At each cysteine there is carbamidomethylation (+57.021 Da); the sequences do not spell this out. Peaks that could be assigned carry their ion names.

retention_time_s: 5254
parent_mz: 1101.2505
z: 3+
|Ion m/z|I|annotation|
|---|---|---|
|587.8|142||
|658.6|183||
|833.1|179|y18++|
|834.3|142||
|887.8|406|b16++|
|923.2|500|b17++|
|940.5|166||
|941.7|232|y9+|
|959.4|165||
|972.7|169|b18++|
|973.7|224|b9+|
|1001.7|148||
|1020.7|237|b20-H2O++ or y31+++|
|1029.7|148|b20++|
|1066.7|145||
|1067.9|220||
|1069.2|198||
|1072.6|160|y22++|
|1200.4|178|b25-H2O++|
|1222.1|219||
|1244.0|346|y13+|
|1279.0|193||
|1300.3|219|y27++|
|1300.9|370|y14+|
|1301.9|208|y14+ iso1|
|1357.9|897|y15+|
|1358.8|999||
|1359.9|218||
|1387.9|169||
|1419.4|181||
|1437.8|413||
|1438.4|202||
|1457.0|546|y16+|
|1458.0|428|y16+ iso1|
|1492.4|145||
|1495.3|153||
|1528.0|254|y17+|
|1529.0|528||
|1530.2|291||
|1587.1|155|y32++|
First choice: KLADNCTGLQGFLAFHAVGGGTGSGLGALLLER at M+1 - 65% / KLADN[+0.9840]CTGLQGFLAFHAVGGGTGSGLGALLLER - 15%
Measured neutral mass: 3300.730 Da (M+1 peak)

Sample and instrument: The analysed material came from Euglena gracilis. Proteomic study of the flagella and pellicle of the photosynthetic protist Euglena gracilis. Isolated flagellar and pellicle fractions were each compared with whole cell lysate, three replicates each, to find proteins enriched in each fraction. The sample: strain: Z1; medium: Hutner's medium; material: flagellar fraction. Proteins were proteolysed with trypsin. MS/MS on LTQ Orbitrap Velos, fragmentation by CID. Low-resolution MS/MS; allow 0.5 m/z on fragment masses.